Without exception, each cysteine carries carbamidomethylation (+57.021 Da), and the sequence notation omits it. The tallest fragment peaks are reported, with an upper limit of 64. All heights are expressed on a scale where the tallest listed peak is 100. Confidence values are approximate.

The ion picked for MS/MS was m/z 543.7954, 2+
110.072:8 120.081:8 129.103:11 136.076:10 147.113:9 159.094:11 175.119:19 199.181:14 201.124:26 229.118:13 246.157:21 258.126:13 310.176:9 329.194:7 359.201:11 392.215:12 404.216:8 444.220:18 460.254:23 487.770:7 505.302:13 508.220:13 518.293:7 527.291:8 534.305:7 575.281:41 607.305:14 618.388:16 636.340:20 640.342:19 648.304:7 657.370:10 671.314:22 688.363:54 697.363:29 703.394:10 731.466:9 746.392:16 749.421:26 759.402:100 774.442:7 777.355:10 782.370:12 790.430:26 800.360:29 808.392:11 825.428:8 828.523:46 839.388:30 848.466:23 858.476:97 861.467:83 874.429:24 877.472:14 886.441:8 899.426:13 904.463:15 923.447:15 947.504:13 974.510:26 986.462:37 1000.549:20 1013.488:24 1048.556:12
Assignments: 175.119 (y1 +R), 246.157 (y2 +A), 460.254 (y4 +VD), 575.281 (y5 +D), 688.363 (y6 +L), 759.402 (y7 +A), 858.476 (y8 +V), 229.118 (b2 +EV), 310.176 (b3-H2O), 201.124 (a2)
Proposed peptide: EVVALDVDAR, 99%
PTMs: none
Formula: C46H79N13O17
Theoretical neutral mass: 1085.5717 Da
Precursor error: +4.2 ppm
Share of listed intensity explained: 31%
Cleavages seen: 7 of 9
Protein match: rRNA adenine N(6)-methyltransferase (BN1205_003690, B6KH44)
Residues: 220-229
Protein's organism: Toxoplasma gondii
Neutral mass: 1085.576 Da
Stretches of unproven order: E1-V2, V7-D8
Looks chimeric with: QEPLLIGSTK/2 at m/z 543.32, with 147.113 (y1), 392.215 (y4), 505.302 (y5), 618.388 (y6), 731.466 (y7), 828.523 (y8)

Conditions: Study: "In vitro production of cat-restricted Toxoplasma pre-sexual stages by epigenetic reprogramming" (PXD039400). The study's record names Homo sapiens and Toxoplasma gondii RH. The digestion used trypsin. The mass spectrometer used for acquisition was Q Exactive HF.